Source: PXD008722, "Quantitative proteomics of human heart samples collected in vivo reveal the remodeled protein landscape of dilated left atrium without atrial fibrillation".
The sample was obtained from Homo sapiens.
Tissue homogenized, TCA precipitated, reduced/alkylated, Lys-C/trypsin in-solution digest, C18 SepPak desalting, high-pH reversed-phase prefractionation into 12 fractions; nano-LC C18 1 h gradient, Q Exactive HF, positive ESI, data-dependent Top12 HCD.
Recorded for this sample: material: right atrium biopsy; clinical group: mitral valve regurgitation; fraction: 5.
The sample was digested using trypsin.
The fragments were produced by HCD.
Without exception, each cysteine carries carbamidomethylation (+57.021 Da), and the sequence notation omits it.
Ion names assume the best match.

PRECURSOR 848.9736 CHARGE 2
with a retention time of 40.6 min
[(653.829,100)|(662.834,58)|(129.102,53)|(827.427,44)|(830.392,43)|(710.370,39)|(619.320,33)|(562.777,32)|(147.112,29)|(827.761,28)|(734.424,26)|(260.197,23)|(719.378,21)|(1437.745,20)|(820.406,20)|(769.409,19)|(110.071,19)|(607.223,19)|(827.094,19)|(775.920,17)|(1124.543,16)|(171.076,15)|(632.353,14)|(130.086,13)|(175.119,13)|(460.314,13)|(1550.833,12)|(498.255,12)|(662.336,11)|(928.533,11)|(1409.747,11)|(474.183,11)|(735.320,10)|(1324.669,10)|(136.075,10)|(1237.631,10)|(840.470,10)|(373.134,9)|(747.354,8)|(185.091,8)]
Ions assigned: 147.112: y1, 260.197: y2, 460.314: y4, 928.533: y8, 632.353: b5, 769.409: b6, 498.255: b8++, 1124.543: b9, 562.777: b9++, 1237.631: b10, 619.320: b10++, 1324.669: b11, 662.834: b11++, 1437.745: b12, 719.378: b12++, 1550.833: b13, 775.920: b13++, 129.102: y1-H2O, 130.086: y1-NH3, 653.829: b11-H2O++, 710.370: b12-H2O++, 1409.747: a12, 110.071: immonium H
Leading candidate: TFNIRHPEELSLLK
Estimated confidence: very high
Modifications: none
Precursor error: +1.1 ppm
Intensity explained: 66%
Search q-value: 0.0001
Protein's organism: Homo sapiens
Measured neutral mass: 1695.933 Da